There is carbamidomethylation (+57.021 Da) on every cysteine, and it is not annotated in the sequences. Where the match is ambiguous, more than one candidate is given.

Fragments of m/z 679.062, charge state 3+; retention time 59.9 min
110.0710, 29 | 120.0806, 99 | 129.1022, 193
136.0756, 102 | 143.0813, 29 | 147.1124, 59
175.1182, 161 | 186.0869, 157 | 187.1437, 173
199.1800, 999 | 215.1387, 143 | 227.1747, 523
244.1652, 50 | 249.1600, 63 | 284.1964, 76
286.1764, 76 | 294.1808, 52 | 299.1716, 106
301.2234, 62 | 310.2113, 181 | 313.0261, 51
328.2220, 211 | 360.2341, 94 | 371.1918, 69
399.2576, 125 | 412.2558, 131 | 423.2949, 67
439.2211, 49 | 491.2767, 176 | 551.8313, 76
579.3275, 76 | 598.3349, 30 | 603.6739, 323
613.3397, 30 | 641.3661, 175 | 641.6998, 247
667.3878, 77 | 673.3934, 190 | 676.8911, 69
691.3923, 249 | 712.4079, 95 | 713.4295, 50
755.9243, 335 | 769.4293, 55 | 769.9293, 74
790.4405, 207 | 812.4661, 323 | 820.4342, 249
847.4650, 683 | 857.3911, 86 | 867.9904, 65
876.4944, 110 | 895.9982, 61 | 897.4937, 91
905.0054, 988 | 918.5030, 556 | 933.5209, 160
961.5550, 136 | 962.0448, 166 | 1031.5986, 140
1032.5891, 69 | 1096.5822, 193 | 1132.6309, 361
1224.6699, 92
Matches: {"LLGQLSAKKYLESLMGKR": "confident"}
Mods: none | Share of listed intensity explained: 59% | Backbone bonds with an ion: 15 of 17 | Species: Homo sapiens | Measured neutral mass: 2034.164 Da | Order not shown by the fragments: S13-L14, G16-K17
Labelled peaks:
136.0756: Imm-Y
175.1182: y(1)
186.0869: int(GQ)
199.1800: a(2)
227.1747: b(2)
284.1964: b(3)
299.1716: int(LGQ)
360.2341: y(3)
412.2558: b(4)
491.2767: y(4)
551.8313: b(10)²⁺
603.6739: y(16)³⁺
641.3661: y(17)³⁺
641.6998: y(17)³⁺ 13C
673.3934: prec-NH3³⁺
676.8911: y(11)²⁺
691.3923: y(6)
712.4079: y(12)²⁺
755.9243: y(13)²⁺
812.4661: y(14)²⁺
820.4342: y(7)
876.4944: y(15)²⁺
895.9982: y(16)-H2O²⁺
905.0054: y(16)²⁺
933.5209: y(8)
961.5550: y(17)²⁺
1096.5822: y(9)
1224.6699: y(10)

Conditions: Sample: Homo sapiens. The peptides result from digestion with trypsin. MS2 fragmentation method: HCD.